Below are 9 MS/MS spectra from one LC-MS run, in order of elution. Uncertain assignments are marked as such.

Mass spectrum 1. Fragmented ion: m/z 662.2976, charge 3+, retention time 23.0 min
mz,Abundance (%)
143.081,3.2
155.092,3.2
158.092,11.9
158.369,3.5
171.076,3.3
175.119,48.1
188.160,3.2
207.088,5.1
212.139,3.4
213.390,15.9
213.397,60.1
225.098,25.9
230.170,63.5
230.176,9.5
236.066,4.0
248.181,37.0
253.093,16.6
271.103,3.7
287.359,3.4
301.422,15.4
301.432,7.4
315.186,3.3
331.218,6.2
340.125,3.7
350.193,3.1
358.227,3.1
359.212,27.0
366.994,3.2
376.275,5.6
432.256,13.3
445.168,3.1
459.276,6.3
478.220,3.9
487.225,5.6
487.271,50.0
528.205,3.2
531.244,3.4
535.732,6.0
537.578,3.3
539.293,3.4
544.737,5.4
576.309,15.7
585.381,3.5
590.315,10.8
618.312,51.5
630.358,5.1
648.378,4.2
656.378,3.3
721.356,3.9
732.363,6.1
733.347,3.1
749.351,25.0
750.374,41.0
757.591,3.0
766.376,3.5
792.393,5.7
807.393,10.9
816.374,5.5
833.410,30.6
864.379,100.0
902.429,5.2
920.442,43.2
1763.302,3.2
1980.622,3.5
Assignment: (+229.16)-EQMMN(+0.98)HSM(+15.99)SSGSGSLR, fairly high
Mods: a TMT 6/10/11-plex tag on the N-terminus, deamidation on N5 and oxidation on M8
Calculated monoisotopic mass: 1983.8651 Da
From protein: Disks large homolog 2 (Dlg2, Q91XM9)
Residues whose order the peaks leave open: H6-S7, G11-S12, G13-L15
Identified fragments:
158.092 → y1-17
175.119 → y1
207.088 → int HS-18
225.098 → int HS
230.170 → tag ion
253.093 → int N(+0.98)H
331.218 → a1
340.125 → int N(+0.98)HS
359.212 → b1
432.256 → y4
459.276 → a2
487.271 → b2
535.732 → b7-18^2
544.737 → b7^2
576.309 → y6
590.315 → a3
618.312 → b3
721.356 → a4
732.363 → y8-18
733.347 → y8-17
749.351 → b4
750.374 → y8
833.410 → y9-64
864.379 → b5
920.442 → y10-64

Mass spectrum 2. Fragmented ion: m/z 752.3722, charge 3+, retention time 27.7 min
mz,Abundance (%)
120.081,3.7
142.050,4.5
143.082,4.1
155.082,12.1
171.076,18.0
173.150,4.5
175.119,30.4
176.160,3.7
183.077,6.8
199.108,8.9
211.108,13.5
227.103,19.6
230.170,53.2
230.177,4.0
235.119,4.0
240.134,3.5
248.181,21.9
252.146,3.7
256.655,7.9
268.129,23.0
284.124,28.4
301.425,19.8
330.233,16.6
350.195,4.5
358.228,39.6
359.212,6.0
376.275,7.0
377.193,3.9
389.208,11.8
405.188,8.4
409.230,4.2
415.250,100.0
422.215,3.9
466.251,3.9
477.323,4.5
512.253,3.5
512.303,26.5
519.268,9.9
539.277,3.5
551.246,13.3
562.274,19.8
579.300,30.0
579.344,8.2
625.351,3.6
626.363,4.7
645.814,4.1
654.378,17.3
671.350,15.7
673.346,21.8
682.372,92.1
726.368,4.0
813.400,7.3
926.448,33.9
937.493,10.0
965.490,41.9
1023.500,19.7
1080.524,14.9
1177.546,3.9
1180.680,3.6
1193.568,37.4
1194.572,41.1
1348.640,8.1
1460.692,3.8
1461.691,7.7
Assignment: (+229.16)-QGPP(+15.99)GP(+15.99)P(+15.99)GPP(+15.99)GPP(+15.99)SFP(+15.99)GPHR, medium
Identified fragments:
120.081 → imm F
143.082 → int P(+15.99)G-28
155.082 → int GP
171.076 → int P(+15.99)G
175.119 → y1
199.108 → int P(+15.99)P(+15.99)-28
211.108 → int PP(+15.99)
227.103 → int P(+15.99)P(+15.99)
230.170 → tag ion
235.119 → int PH
268.129 → int GPP(+15.99)
284.124 → int P(+15.99)GP(+15.99)
330.233 → a1
358.228 → b1
405.188 → int P(+15.99)GPH
409.230 → y3
415.250 → b2
466.251 → y4
512.253 → y9^2
512.303 → b3
551.246 → int PP(+15.99)GP(+15.99)P(+15.99)G
562.274 → y5-17
579.300 → y5
625.351 → b4
645.814 → y12^2
654.378 → a5
682.372 → b5
726.368 → y6
813.400 → y7
926.448 → y8
937.493 → a8
965.490 → b8
1023.500 → y9
1080.524 → y10
1193.568 → y11
1194.572 → y11 13C
1460.692 → y14

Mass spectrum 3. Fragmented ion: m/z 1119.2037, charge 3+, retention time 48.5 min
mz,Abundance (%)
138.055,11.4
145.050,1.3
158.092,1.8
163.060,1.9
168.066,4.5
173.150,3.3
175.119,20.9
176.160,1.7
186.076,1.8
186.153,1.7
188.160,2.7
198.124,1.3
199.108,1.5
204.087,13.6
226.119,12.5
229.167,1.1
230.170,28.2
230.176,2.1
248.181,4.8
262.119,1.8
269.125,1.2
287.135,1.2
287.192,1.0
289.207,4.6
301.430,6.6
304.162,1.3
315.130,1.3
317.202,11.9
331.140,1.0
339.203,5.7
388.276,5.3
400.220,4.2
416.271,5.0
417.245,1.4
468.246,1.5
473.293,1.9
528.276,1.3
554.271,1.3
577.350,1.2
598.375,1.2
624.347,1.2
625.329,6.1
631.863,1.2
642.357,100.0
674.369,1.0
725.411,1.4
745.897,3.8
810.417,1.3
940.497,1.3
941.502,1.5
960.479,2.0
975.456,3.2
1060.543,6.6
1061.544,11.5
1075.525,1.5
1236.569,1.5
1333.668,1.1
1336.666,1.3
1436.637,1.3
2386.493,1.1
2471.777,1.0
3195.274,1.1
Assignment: (+229.16)-SVGSNK(+229.16)TENDEN(+0.98)GQAENFSMDPQLER, low; (+229.16)-SVGSNK(+229.16)TENDENGQAENFSMDPQLER via the M+1 peak, low
A deamidated peptide is hard to tell from a heavier isotope of the unmodified one.
From protein: Dynamin-3 (Dnm3, Q8BZ98)
Identified fragments, taking the likeliest candidate:
158.092 → y1-17
175.119 → y1
198.124 → int PQ-28
226.119 → int PQ
230.170 → tag ion
262.119 → int NF
287.135 → y2-17
289.207 → a1
304.162 → y2
315.130 → int AEN
317.202 → b1
339.203 → int PQL
388.276 → a2
400.220 → y3-17
416.271 → b2
417.245 → y3
468.246 → int PQLE
473.293 → b3
528.276 → y4-17
624.347 → y5-18
625.329 → y5-17
642.357 → y5
674.369 → b5
745.897 → b10^2
810.417 → b11^2
960.479 → b14^2
975.456 → y8
1236.569 → y10
1436.637 → y12

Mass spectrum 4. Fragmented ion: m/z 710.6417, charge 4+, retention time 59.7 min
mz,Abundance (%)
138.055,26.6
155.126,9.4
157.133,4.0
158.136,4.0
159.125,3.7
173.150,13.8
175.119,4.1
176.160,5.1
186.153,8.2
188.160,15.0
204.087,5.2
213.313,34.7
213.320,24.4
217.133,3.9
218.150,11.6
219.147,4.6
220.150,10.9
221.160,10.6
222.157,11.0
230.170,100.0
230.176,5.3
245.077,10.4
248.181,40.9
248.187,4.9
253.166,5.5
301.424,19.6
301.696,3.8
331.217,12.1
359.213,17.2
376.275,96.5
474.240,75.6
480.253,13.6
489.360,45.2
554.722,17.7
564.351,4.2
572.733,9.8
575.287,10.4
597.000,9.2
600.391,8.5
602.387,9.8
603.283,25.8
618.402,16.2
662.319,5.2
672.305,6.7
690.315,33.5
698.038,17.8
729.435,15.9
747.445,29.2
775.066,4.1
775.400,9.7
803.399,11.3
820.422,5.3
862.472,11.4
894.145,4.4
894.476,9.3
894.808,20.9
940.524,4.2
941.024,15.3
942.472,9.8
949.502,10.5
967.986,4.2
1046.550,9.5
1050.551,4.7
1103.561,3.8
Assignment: (+229.16)-EDESIRPFK(+229.16)VETSDEEIK(+229.16) via the M+1 peak, high
Mods: a TMT 6/10/11-plex tag on the N-terminus, a TMT 6/10/11-plex tag on K9 and a TMT 6/10/11-plex tag on K18
Calculated monoisotopic mass: 2837.5267 Da
From protein: Epoxide hydrolase 1 (Ephx1, Q9D379)
Residues whose order the peaks leave open: P7-E11
Identified fragments:
230.170 → tag ion
245.077 → int DE
331.217 → a1
359.213 → b1
376.275 → y1
474.240 → b2
480.253 → b6^2
489.360 → y2
575.287 → a3
597.000 → b11^3
600.391 → y3-18
602.387 → int PFK(+229.16)
603.283 → b3
618.402 → y3
662.319 → a4
672.305 → b4-18
690.315 → b4
698.038 → b14^3
729.435 → y4-18
747.445 → y4
775.400 → a5
803.399 → b5
862.472 → y5
940.524 → y12^2
941.024 → y12^2 13C
942.472 → b6-17
949.502 → y6
1046.550 → b14^2
1050.551 → y7

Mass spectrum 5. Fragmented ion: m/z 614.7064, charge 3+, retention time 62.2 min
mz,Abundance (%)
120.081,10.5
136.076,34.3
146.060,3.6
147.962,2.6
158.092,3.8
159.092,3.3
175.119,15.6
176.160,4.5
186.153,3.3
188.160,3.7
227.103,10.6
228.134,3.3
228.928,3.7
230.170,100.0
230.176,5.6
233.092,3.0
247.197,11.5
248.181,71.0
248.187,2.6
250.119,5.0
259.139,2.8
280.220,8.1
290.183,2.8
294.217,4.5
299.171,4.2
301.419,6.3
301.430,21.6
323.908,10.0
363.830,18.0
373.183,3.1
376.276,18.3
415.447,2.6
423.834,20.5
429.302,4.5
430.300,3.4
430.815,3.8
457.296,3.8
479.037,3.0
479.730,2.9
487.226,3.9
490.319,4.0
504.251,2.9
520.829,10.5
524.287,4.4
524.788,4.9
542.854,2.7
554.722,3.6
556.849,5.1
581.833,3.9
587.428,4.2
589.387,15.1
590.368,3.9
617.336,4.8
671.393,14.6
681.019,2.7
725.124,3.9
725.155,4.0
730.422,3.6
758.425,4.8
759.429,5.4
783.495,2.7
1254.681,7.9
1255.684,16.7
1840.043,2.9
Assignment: (+229.16)-K(+229.16)PELNALINNTR via the M+1 peak, fairly high
Mods: a TMT 6/10/11-plex tag on the N-terminus and a TMT 6/10/11-plex tag on K1
Calculated monoisotopic mass: 1840.0936 Da
From protein: Protein SERAC1 (Serac1, Q3U213)
Residues whose order the peaks leave open: P2-N5, N9-T11
Identified fragments:
158.092 → y1-17
175.119 → y1
230.170 → tag ion
259.139 → y2-17
294.217 → b1^2
373.183 → y3-17
487.226 → y4-17
504.251 → y4
520.829 → b5^2
587.428 → b1
617.336 → y5
730.422 → y6
1254.681 → y11
1255.684 → y11 13C

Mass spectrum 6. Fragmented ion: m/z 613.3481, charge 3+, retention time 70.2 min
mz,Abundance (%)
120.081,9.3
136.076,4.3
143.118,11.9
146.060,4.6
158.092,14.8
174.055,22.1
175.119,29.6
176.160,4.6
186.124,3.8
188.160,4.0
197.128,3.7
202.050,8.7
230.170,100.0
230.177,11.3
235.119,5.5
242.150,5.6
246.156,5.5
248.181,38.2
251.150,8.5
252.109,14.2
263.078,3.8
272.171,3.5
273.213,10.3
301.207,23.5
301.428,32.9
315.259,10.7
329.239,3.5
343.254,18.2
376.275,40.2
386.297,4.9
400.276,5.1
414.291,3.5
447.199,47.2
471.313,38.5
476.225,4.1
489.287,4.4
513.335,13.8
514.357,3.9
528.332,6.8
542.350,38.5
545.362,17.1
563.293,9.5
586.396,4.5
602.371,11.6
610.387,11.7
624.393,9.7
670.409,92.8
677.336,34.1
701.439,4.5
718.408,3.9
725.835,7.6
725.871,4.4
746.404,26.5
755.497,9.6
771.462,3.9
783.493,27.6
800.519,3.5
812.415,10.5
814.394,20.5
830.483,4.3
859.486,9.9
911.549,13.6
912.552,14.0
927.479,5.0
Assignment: (+229.16)-LQAAGIQLHNVW(+31.99)AR, fairly high
Mods: a TMT 6/10/11-plex tag on the N-terminus and dioxidation on W12
Calculated monoisotopic mass: 1837.0162 Da
Residues whose order the peaks leave open: A4-G5, V11-W12
Identified fragments:
158.092 → y1-17
175.119 → y1
230.170 → tag ion
242.150 → int IQ
246.156 → y2
251.150 → int LH
252.109 → int HN
315.259 → a1
343.254 → b1
447.199 → y3-17
471.313 → b2
514.357 → a3
542.350 → b3
563.293 → y4
670.409 → b5
677.336 → y5
755.497 → a6
783.493 → b6
814.394 → y6
911.549 → b7
912.552 → b7 13C
927.479 → y7

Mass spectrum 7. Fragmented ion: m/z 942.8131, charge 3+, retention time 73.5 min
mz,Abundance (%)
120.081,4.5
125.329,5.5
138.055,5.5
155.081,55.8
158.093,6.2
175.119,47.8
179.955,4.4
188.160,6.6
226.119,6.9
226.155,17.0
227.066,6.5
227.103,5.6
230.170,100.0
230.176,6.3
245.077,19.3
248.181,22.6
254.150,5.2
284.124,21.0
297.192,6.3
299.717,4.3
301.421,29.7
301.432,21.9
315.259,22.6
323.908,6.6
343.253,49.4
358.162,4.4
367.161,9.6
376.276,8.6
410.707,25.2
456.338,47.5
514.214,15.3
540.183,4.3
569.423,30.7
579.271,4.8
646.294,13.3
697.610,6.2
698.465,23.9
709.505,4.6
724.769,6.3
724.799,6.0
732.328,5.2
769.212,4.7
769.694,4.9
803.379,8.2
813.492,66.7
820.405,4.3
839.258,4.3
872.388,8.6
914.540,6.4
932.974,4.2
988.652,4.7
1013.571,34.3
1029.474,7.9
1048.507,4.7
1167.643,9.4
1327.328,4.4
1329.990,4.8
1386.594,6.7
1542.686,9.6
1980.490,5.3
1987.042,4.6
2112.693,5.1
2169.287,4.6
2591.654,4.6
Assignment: (+229.16)-ILLEDEAPGVPGETEPEPGYRGDR via the M+1 peak, fairly high
Mods: a TMT 6/10/11-plex tag on the N-terminus
Calculated monoisotopic mass: 2824.4082 Da
From protein: Chromodomain helicase DNA binding protein 3 (Chd3, B1AR17)
Residues whose order the peaks leave open: E6-A7, P8-G9, V10-E17, P18-D23
Identified fragments:
155.081 → int PG
158.093 → y1-17
175.119 → y1
226.119 → int APG
227.066 → int ED-18
227.103 → int EP
230.170 → tag ion
245.077 → int ED
254.150 → int PGV
284.124 → int PGE
315.259 → a1
343.253 → b1
358.162 → int LED
410.707 → y7^2
456.338 → b2
514.214 → int PGETE
569.423 → b3
579.271 → y10-18^2
646.294 → int PGYRGD
698.465 → b4
803.379 → y7-17
813.492 → b5
820.405 → y7
1013.571 → b7
1029.474 → y9-17
1167.643 → b9
1542.686 → y14-17

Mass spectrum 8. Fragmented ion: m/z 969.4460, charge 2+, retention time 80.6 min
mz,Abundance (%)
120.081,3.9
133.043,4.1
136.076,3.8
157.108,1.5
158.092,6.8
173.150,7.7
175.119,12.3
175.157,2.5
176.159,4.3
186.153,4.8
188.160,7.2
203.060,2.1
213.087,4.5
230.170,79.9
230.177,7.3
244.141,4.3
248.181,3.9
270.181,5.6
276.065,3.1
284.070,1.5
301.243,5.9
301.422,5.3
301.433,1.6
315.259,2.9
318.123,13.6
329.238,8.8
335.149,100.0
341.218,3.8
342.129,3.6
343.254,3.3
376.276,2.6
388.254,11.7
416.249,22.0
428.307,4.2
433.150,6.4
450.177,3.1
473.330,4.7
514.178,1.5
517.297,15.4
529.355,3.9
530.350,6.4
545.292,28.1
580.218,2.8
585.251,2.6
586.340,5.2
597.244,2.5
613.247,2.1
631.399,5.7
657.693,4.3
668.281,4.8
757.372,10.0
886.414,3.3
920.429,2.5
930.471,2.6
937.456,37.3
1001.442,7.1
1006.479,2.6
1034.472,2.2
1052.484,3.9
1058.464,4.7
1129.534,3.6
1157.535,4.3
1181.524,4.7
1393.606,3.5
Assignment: (+229.16)-WEPDEN(+0.98)GVIAFDC(+57.02)R, high
Mods: a TMT 6/10/11-plex tag on the N-terminus, deamidation on N6 and carbamidomethylation on C13
Calculated monoisotopic mass: 1936.8828 Da
From protein: Voltage-dependent calcium channel subunit alpha-2/delta-3 (Cacna2d3, Q9Z1L5)
Residues whose order the peaks leave open: P3-D4
Identified fragments:
120.081 → imm F
133.043 → imm C(cam)
157.108 → y1-18
158.092 → y1-17
175.119 → y1
213.087 → int PD
230.170 → tag ion
270.181 → int GVI
276.065 → int DC(+57.02)
318.123 → y2-17
335.149 → y2
341.218 → int GVIA
342.129 → int EPD
388.254 → a1
416.249 → b1
433.150 → y3-17
450.177 → y3
514.178 → int PDEN(+0.98)G
517.297 → a2
545.292 → b2
580.218 → y4-17
597.244 → y4
613.247 → int PDEN(+0.98)GV
668.281 → y5
757.372 → b4
886.414 → b5
920.429 → y8-17
937.456 → y8
1001.442 → b6
1034.472 → y9-18
1052.484 → y9
1058.464 → b7
1129.534 → a8
1157.535 → b8
1181.524 → y10
1393.606 → y12

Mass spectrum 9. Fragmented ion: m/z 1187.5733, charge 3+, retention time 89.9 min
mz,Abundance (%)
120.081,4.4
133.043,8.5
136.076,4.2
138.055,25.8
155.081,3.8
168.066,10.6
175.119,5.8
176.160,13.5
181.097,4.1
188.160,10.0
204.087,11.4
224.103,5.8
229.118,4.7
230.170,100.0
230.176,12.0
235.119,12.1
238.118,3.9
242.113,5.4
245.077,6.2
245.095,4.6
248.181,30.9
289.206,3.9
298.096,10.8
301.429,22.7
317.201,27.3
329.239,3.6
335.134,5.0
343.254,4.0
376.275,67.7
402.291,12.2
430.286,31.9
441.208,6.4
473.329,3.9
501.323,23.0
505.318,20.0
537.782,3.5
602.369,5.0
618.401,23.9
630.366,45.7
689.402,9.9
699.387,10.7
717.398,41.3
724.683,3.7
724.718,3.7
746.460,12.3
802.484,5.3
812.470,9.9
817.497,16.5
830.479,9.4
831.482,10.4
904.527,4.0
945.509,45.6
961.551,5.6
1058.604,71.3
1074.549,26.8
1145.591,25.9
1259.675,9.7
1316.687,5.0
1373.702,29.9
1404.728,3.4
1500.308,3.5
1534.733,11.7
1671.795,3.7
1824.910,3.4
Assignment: (+229.16)-SLAESIDEALN(+0.98)C(+57.02)HPSGPM(+15.99)SEEPGSAQLEK(+229.16) via the M+2 peak, fairly high
Mods: a TMT 6/10/11-plex tag on the N-terminus, deamidation on N11, carbamidomethylation on C12, oxidation on M18 and a TMT 6/10/11-plex tag on K29
Calculated monoisotopic mass: 3557.6907 Da
From protein: IQ motif and SEC7 domain-containing protein 2 (Iqsec2, Q5DU25)
Residues whose order the peaks leave open: L10-N11, C12-S19
Identified fragments:
133.043 → imm C(cam)
155.081 → int GP
224.103 → int PSG-18
229.118 → int ID
230.170 → tag ion
235.119 → int HP
242.113 → int PSG
245.077 → int DE
245.095 → int PM(+15.99)
289.206 → a1
298.096 → int C(+57.02)H
317.201 → b1
376.275 → y1
402.291 → a2
430.286 → b2
441.208 → int PGSAQ
473.329 → a3
501.323 → b3
505.318 → y2
602.369 → a4
618.401 → y3
630.366 → b4
689.402 → a5
699.387 → b5-18
717.398 → b5
746.460 → y4
802.484 → a6
812.470 → b6-18
817.497 → y5
830.479 → b6
831.482 → b6 13C
904.527 → y6
945.509 → b7
961.551 → y7
1058.604 → y8
1074.549 → b8
1145.591 → b9
1316.687 → y10
1373.702 → b11
1824.910 → y16-64

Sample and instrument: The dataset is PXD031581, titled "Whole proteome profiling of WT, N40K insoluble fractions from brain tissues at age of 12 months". Sampled organism(s): Mus musculus. Sample conditions: run type: fraction series; material: hippocampus; time: 12 months of age; extract: RIPA-insoluble fraction (8 M urea, 2% SDS); tmt mix: wild type and N40K transgenic; fraction: 29. Proteolysis was carried out with trypsin. MS2 spectra: HCD, acquired on Q Exactive HF.